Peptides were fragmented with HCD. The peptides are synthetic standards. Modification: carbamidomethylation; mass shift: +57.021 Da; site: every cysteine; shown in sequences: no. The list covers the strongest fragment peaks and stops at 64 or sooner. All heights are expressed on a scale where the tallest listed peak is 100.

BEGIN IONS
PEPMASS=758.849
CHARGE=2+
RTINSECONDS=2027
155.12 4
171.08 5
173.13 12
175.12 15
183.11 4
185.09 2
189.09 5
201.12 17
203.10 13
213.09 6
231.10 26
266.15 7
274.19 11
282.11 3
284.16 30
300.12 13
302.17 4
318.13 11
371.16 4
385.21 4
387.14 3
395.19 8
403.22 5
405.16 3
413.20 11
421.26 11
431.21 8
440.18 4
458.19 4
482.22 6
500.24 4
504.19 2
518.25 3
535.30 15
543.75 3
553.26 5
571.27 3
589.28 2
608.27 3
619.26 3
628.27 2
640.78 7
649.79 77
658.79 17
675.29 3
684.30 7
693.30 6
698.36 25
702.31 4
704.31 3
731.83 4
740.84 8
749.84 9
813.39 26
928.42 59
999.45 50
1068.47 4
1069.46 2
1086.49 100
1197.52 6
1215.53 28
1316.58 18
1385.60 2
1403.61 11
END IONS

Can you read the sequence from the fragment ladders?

Precursor m/z = 758.849, charge = 2+, neutral mass = 1515.683 Da.

y series, reading in from the C-terminus, initial value water plus a proton (19.018):
y1 175.12: +156.10 = R
y2 274.19: +99.07 = V
y3 421.26: +147.07 = F
y4 535.30: +114.04 = N
y5 698.36: +163.06 = Y
y6 813.39: +115.03 = D
y7 928.42: +115.03 = D
y8 999.45: +71.03 = A
y9 1086.49: +87.04 = S
y10 1215.53: +129.04 = E
y11 1316.58: +101.05 = T
y12 1403.61: +87.03 = S
Gap between the last y ion and the whole peptide (MH+): 113.08 = L/I

Start at 1.007 (a proton) and follow the b series from the N-terminus:
b2 201.12: +200.11 = a mass that would fit L/I + S, or T + V
b3 302.17: +101.05 = T
b4 431.21: +129.04 = E
b5 518.25: +87.04 = S
b6 589.28: +71.03 = A
b7 704.31: +115.03 = D

The peptide assignment is LSTESADDYNFVR, for which the calculated mass is 1515.684 Da. The mass differences alone cannot distinguish L from I.

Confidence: almost certain, 99%
Annotation: 171.08 -> ST-H2O internal, 173.13 -> a2+, 175.12 -> y1+, 183.11 -> b2-H2O+, 189.09 -> ST internal, 201.12 -> b2+, 203.10 -> TE-CO internal, 213.09 -> TE-H2O internal, 231.10 -> TE internal, 274.19 -> y2+, 284.16 -> b3-H2O+, 300.12 -> STE-H2O internal, 302.17 -> b3+, 318.13 -> STE internal, 403.22 -> a4+, 405.16 -> STES internal, 413.20 -> b4-H2O+, 421.26 -> y3+, 431.21 -> b4+, 500.24 -> y8++, 518.25 -> b5+, 535.30 -> y4+, 543.75 -> y9++, 571.27 -> b6-H2O+, 589.28 -> b6+, 608.27 -> y10++, 649.79 -> y11-H2O++, 658.79 -> y11++, 693.30 -> y12-H2O++, 698.36 -> y5+, 702.31 -> y12++, 704.31 -> b7+, 749.84 -> precursor-H2O++, 813.39 -> y6+, 928.42 -> y7+, 999.45 -> y8+, 1068.47 -> y9-H2O+, 1069.46 -> y9-NH3+, 1086.49 -> y9+, 1197.52 -> y10-H2O+, 1215.53 -> y10+, 1316.58 -> y11+, 1385.60 -> y12-H2O+, 1403.61 -> y12+